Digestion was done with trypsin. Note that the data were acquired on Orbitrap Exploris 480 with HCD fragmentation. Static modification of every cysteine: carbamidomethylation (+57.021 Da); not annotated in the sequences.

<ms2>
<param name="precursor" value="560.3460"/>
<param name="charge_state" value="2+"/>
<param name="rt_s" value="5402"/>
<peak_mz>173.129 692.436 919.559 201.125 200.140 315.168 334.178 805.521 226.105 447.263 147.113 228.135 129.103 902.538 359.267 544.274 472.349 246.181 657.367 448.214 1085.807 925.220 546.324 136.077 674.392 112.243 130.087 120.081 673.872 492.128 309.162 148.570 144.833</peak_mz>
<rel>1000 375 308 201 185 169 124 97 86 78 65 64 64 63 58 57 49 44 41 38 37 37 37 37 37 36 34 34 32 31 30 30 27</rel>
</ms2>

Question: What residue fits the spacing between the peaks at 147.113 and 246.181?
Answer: Gap: 99.068 | Match: valine (V) | Residue mass: 99.068

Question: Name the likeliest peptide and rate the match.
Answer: SINIGYLLVK
Assignment confidence: confident

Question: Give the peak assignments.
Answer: 147.113 -> y1, 246.181 -> y2, 359.267 -> y3, 472.349 -> y4, 692.436 -> y6, 805.521 -> y7, 919.559 -> y8, 201.125 -> b2, 315.168 -> b3, 129.103 -> y1-H2O, 130.087 -> y1-NH3, 902.538 -> y8-NH3, 173.129 -> a2, 200.140 -> internal IN-CO, 228.135 -> internal IN, 334.178 -> internal IGY, 447.263 -> internal IGYL, 136.077 -> immonium Y

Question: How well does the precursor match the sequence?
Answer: Theoretical m/z = 560.3422, thus error = +6.7 ppm.